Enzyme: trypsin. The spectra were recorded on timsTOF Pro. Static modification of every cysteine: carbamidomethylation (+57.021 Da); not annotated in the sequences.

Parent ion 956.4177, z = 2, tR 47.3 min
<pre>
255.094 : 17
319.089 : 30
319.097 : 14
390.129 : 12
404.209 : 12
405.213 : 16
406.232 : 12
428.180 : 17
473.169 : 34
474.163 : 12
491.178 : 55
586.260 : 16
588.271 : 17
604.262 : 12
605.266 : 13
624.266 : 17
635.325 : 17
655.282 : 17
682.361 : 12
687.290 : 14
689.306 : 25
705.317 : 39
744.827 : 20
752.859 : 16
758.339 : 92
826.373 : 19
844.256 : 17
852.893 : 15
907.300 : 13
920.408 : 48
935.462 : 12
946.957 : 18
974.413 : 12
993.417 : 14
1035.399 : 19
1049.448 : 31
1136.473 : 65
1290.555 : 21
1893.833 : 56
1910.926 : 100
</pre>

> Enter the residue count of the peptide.
It has 16 residues.

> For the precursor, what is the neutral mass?
1910.821 Da, i.e. (m/z − 1.00728) × 2.

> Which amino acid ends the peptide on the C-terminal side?
The residue is lysine (K).

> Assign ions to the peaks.
b2-64 (255.094), b2 (319.097), b3 (390.129), y3 (404.209), b4-18 (473.169), b4 (491.178), b5-18 (586.260), b5 (604.262), b6-18 (687.290), b6 (705.317), y13-18^2+ (752.859), b7-18 (758.339), y15-18^2+ (852.893), y7 (920.408), b9-18 (974.413), y8 (1049.448), y9 (1136.473), y11-18 (1290.555)

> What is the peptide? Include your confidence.
(+42.01)-M(+15.99)EATLTASECQVEEQK, probability 0.99